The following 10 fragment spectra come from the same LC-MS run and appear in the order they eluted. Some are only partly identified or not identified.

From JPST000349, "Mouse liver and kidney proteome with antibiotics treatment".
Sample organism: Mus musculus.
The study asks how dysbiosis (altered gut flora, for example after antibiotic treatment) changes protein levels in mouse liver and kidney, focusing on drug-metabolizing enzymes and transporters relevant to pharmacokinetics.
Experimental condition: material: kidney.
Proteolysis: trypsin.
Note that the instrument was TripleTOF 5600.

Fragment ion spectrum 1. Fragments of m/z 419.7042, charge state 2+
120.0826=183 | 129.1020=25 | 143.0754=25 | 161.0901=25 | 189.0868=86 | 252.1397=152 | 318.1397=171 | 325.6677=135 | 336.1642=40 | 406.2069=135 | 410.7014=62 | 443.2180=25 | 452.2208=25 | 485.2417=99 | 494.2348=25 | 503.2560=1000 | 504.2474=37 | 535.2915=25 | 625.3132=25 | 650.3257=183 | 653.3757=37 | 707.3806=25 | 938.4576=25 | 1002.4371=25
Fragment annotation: 120.0826: imm(F), 161.0901: a2, 189.0868: b2, 318.1397: b3-H2O, 325.6677: y6²⁺, 406.2069: y4, 410.7014: prec-H2O²⁺, 485.2417: y5-H2O, 503.2560: y5, 650.3257: y6
Proposed peptide: STFPSSGR [high]
Bonds covered: 3 of 7
Residues whose order the peaks leave open: S1-T2, S5-R8

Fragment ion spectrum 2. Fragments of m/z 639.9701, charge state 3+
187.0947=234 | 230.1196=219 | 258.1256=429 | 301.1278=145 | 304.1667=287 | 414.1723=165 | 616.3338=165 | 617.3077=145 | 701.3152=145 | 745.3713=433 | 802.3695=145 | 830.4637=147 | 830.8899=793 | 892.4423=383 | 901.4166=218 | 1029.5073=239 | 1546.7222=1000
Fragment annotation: 258.1256: b2, 301.1278: int WN, 414.1723: int EHF, 745.3713: y6, 830.8899: y13²⁺, 892.4423: y7, 1029.5073: y8, 1546.7222: y12
Proposed peptide: AWNPQYEHFPSREEK [high]
Bonds covered: 5 of 14
Protein's organism: Mus musculus
Residues whose order the peaks leave open: A1-W2, P4-E7, P10-K15

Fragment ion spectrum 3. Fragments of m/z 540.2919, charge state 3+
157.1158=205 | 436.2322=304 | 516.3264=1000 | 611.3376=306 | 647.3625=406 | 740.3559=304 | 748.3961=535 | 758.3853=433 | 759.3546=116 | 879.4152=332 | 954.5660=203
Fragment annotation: 436.2322: b8²⁺, 647.3625: y5, 740.3559: b7-H2O, 748.3961: y6, 758.3853: b7
Proposed peptide: RKAEGDTLTMEVLR [low]

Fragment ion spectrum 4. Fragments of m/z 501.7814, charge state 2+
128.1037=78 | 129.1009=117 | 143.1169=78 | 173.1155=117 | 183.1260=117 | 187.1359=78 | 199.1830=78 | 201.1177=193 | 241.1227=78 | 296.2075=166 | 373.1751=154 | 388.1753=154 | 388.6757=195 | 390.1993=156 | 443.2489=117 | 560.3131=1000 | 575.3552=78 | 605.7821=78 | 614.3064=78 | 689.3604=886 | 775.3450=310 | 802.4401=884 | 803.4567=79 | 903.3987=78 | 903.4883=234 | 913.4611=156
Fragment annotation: 443.2489: b4, 560.3131: y5, 689.3604: y6, 802.4401: y7, 903.4883: y8
Proposed peptide: VTIEGLSQR [very high]
Bonds covered: 4 of 8
Protein's organism: Mus musculus
Residues whose order the peaks leave open: G5-R9

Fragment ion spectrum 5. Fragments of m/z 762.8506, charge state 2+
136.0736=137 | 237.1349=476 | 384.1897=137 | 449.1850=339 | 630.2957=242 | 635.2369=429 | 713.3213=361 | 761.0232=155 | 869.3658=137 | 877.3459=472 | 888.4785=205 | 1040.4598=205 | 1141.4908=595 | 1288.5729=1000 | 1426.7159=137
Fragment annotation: 136.0736: imm(Y), 237.1349: b2, 449.1850: y3, 630.2957: b5-H2O, 713.3213: y11²⁺, 1040.4598: y8, 1141.4908: y9, 1288.5729: y10
Proposed peptide: VHFTYEIADC[Carbamidomethyl]NR [high]
Bonds covered: 5 of 11
Protein's organism: Mus musculus
Residues whose order the peaks leave open: Y5-D9, C10-R12

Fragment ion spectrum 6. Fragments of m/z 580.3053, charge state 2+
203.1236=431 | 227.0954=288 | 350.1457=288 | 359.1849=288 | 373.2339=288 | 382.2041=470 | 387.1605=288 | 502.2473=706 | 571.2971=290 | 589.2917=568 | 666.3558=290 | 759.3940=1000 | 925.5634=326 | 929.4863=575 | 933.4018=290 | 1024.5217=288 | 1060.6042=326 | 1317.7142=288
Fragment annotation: 203.1236: a2, 502.2473: y4, 571.2971: prec-H2O²⁺, 589.2917: y5, 759.3940: y7, 929.4863: y9
Proposed peptide: VMGLGLSPEEK [high]
Bonds covered: 4 of 10
Protein's organism: Mus musculus
Residues whose order the peaks leave open: V1-M2, G3-L4, G5-L6, P8-K11

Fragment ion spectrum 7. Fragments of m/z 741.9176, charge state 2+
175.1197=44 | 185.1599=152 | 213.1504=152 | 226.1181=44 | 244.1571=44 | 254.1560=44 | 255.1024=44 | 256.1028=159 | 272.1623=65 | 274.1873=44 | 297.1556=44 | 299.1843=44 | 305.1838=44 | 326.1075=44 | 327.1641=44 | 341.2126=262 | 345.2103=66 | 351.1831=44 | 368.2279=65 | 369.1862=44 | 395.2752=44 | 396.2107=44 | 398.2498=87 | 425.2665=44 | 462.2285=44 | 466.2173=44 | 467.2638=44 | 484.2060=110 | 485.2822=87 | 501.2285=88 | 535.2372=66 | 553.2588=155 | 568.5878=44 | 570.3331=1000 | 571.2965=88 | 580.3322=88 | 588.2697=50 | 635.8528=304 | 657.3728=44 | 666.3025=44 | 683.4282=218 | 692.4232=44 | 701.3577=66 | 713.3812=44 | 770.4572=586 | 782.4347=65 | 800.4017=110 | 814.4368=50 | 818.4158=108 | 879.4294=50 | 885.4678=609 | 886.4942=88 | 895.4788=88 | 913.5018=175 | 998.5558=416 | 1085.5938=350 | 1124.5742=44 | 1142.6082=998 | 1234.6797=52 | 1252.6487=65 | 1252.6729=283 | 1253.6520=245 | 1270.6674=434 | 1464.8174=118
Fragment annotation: 175.1197: y1, 226.1181: int PQ, 274.1873: y2, 297.1556: int PQA, 341.2126: b3, 467.2638: b5-H2O, 570.3331: y5, 635.8528: y12²⁺, 683.4282: y6, 713.3812: b7, 770.4572: y7, 800.4017: b8, 885.4678: y8, 895.4788: b9-H2O, 913.5018: b9, 998.5558: y9, 1085.5938: y10, 1142.6082: y11, 1252.6729: y12-H2O, 1253.6520: y12-NH3, 1270.6674: y12
Proposed peptide: VIQGSLDSLPQAVR [very high]
Bonds covered: 10 of 13
Protein's organism: Mus musculus
Residues whose order the peaks leave open: V1-I2, P10-A12

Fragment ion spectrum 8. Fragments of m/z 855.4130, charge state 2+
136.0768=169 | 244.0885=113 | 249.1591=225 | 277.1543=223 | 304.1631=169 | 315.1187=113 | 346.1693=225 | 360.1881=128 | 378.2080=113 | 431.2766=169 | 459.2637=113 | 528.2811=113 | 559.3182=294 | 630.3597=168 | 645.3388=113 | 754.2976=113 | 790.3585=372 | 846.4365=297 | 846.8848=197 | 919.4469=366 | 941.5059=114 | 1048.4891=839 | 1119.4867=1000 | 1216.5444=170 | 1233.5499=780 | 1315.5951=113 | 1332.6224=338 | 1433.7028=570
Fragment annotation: 136.0768: imm(Y), 249.1591: a2, 277.1543: b2, 304.1631: y2, 360.1881: b3-H2O, 378.2080: b3, 459.2637: b4-H2O, 559.3182: y5, 630.3597: y6, 790.3585: y14-NH3²⁺, 846.8848: prec-NH3²⁺, 919.4469: y8, 1048.4891: y9, 1216.5444: y11-NH3, 1233.5499: y11, 1315.5951: y12-NH3, 1332.6224: y12
Proposed peptide: LYTVNAEEC[Carbamidomethyl]AAALER [very high]
Bonds covered: 8 of 14
Protein's organism: Mus musculus
Residues whose order the peaks leave open: L1-Y2, N5-A6, E8-C9, A11-L13, E14-R15

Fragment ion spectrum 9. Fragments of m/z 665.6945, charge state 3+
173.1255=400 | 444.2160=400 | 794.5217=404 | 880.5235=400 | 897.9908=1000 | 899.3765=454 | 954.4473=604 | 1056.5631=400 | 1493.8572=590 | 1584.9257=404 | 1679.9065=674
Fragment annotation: 173.1255: a2, 897.9908: y15²⁺, 1493.8572: y13, 1679.9065: y14
Proposed peptide: SLDWGWGQAISHQLLKR [low]

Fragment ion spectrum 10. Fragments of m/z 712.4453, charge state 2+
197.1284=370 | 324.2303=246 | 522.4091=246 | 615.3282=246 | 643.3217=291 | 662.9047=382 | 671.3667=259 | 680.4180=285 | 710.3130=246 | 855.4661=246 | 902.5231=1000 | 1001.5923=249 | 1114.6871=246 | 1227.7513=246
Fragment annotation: 197.1284: b2, 324.2303: int PII, 662.9047: y12²⁺, 902.5231: y8, 1001.5923: y9, 1114.6871: y10, 1227.7513: y11
Proposed peptide: VPIIVPVMMLAIK [high]
Bonds covered: 5 of 12
Protein's organism: Mus musculus
Residues whose order the peaks leave open: P6-K13